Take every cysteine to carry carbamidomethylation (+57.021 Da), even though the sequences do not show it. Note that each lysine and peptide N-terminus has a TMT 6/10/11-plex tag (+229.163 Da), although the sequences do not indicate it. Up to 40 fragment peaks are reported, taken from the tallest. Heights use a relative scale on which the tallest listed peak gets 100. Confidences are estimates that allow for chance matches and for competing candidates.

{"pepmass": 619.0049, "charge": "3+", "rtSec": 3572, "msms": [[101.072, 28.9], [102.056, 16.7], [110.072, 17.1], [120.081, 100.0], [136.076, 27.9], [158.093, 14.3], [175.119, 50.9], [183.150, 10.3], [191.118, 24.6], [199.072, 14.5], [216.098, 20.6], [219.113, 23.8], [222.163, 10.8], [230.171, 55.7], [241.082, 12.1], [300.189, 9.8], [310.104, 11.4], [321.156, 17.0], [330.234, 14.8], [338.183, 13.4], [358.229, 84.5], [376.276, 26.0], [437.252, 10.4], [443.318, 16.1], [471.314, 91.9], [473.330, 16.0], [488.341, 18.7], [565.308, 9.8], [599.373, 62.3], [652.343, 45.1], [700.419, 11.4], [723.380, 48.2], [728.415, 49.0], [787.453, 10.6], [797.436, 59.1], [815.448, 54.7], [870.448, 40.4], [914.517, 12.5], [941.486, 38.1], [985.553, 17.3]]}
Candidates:
  QIQESVAFASQVYR (confidence 99%)
Theoretical neutral mass: 1853.9839 Da
Precursor mass error: +4.9 ppm
Backbone bonds with an ion: 13 of 13
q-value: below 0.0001
Protein: Ankyrin-2 (Ank2, Q8C8R3)
Organism: Mus musculus
Precursor neutral mass: 1853.993 Da
Residues the ladder does not order: none
Annotation: F immonium at 120.08, b2 at 471.31, b1 at 358.23, b3 at 599.37, b5-H2O at 797.44, cleaved tag at 230.17, b5 at 815.45, y1 at 175.12, b4 at 728.42, y6 at 723.38, y5 at 652.34, y7 at 870.45, y8 at 941.49, Q immonium at 101.07, Y immonium at 136.08, internal AF-CO at 191.12, internal AF at 219.11, internal SQ at 216.10, b7 at 985.55, y2-NH3 at 321.16, E immonium at 102.06, a2 at 443.32, a1 at 330.23, y1-NH3 at 158.09, y2 at 338.18, b6 at 914.52, a4 at 700.42, a5 at 787.45, y3 at 437.25, y4 at 565.31

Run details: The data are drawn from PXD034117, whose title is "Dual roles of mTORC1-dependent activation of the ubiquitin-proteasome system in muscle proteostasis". This one is from Mus musculus. Experimental condition: material: skeletal muscle. Digest: trypsin. Instrument of acquisition: Q Exactive HF.